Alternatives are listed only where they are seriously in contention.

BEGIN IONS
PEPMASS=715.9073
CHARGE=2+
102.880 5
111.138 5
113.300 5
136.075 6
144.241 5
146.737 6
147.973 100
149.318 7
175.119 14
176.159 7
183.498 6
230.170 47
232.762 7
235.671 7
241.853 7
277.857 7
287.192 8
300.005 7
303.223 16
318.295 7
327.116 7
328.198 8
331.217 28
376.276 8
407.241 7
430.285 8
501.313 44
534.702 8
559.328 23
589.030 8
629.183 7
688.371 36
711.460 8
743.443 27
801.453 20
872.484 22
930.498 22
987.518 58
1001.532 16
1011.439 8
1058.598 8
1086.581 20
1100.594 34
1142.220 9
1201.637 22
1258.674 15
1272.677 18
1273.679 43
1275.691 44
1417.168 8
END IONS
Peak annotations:
* 175.12 = y1
* 230.17 = whole tag
* 303.22 = a1
* 328.20 = y3-NH3
* 331.22 = b1
* 430.29 = b2
* 501.31 = y5
* 559.33 = b3
* 688.37 = b4
* 743.44 = y7
* 801.45 = b5
* 872.48 = y8
* 930.50 = b6
* 987.52 = b7
* 1001.53 = y9
* 1058.60 = a8
* 1086.58 = b8
* 1100.59 = y10
Top candidate: [+229.1629]-TVEEIEGVLGR (99%)
Calculated mass: 1429.7979 Da | Precursor error: +1.5 ppm | Matched intensity: 52% | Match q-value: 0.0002 | Measured neutral mass: 1429.800 Da | Stretches of unproven order: L9-G10

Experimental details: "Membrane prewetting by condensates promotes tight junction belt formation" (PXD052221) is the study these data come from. Source species: Canis lupus familiaris. Digested with trypsin. These spectra were measured on Orbitrap Fusion Lumos.